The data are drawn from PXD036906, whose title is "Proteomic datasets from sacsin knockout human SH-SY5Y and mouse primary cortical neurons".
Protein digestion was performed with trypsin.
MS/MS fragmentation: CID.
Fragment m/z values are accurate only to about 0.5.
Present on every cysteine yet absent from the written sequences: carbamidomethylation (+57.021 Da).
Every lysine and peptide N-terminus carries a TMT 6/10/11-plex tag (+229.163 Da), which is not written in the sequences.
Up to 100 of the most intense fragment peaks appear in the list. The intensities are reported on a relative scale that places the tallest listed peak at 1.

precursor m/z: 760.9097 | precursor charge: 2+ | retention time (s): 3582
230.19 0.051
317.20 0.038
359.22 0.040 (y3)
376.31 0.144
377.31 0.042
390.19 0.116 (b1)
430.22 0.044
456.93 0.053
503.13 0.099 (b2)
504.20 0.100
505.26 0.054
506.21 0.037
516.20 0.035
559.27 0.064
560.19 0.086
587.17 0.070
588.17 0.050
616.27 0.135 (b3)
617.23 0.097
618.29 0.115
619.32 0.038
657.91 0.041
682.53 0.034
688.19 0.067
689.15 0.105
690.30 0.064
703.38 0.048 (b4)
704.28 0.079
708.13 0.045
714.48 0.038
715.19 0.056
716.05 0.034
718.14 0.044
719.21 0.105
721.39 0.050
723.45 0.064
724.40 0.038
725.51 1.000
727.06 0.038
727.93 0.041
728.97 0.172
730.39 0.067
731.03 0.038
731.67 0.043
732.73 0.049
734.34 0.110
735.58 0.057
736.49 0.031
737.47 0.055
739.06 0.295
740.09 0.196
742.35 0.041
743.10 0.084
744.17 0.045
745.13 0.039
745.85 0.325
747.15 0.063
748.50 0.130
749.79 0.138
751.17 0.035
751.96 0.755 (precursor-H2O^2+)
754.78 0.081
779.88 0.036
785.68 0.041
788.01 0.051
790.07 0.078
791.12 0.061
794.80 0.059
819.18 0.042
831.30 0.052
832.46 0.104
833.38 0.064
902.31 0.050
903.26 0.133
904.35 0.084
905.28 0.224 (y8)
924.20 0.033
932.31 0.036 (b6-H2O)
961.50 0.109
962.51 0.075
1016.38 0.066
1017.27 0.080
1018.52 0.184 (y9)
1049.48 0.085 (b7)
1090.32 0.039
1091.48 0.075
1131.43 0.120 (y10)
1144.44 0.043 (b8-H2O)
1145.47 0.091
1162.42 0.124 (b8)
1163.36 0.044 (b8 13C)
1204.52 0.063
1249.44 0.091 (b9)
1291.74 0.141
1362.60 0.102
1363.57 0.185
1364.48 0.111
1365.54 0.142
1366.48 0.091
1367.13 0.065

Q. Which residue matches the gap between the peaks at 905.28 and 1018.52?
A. The observed gap, 113.24, agrees with the residue mass of leucine or isoleucine (L/I), 113.08.

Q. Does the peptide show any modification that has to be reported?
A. Modifications to report: none.

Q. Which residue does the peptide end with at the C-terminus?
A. It is arginine (R).

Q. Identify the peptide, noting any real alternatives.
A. CLISCSVLSPR (probable, 95%)

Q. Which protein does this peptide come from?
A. Calpain-10 (Capn10, Q9ESK3), residues 218 to 228.

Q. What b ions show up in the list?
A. b1, b2, b3, b4, b7, b8 and b9.

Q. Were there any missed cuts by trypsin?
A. Zero.

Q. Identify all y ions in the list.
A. y3, y8, y9 and y10.